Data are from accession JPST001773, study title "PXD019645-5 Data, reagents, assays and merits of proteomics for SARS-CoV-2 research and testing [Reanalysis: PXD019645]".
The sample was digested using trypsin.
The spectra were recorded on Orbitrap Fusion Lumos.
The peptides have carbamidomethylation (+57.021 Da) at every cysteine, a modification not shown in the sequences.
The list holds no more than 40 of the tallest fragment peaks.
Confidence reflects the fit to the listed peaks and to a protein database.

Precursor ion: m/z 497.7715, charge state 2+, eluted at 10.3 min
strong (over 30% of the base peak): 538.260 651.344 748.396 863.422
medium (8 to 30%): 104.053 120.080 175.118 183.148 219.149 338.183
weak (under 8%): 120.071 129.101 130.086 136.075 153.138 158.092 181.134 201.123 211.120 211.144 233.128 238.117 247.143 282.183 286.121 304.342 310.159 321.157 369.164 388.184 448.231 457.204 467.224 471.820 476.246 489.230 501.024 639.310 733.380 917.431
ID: VFPLAEYR
Posterior probability: 0.99
Mods: none | Chemical formula: C48H71N11O12 | Calculated monoisotopic mass: 993.5284 Da | Error: +0.1 ppm | Explained intensity: 70% | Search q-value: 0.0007 | Measured neutral mass: 993.528 Da
Identified fragments:
748.396,y_6
538.260,y_4
651.344,y_5
120.080,immonium F
219.149,a_2
183.148,int PL-CO
175.118,y_1
338.183,y_2
211.144,int PL
247.143,b_2
136.075,immonium Y
467.224,y_3
282.183,int PLA
448.231,y_7²⁺
321.157,y_2-NH3
158.092,y_1-NH3